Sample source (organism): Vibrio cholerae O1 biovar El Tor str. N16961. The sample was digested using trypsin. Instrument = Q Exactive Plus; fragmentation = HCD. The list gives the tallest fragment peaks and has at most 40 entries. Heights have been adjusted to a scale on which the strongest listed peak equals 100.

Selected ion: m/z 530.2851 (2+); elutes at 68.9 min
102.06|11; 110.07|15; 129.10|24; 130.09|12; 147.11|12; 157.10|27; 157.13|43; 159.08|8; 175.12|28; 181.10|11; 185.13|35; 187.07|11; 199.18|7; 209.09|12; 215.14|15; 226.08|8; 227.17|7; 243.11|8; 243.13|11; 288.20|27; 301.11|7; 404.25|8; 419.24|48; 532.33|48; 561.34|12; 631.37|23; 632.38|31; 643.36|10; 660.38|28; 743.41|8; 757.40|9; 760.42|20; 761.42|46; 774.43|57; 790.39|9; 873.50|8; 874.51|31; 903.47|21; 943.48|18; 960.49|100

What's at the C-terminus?
Arginine, i.e. R.

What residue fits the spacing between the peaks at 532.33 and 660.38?
The observed gap, 128.05, agrees with the residue mass of glutamine (Q), 128.06.

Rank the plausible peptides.
1) VGENQLMLR [0.99]

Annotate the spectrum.
y1+ 175.12
y2+ 288.20
y3+ 419.24
y4+ 532.33
y5+ 660.38
y6+ 774.43
y7+ 903.47
y8+ 960.49
b2+ 157.10
y5-NH3+ 643.36
y6-NH3+ 757.40
a2+ 129.10
internal GE-CO 159.08
internal GE 187.07
internal NQ 243.11
internal GEN 301.11
E immonium 102.06

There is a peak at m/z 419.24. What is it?
At m/z 419.24 the ion is y3+, which denotes the last 3 residues (MLR), charge 1+.

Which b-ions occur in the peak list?
b2.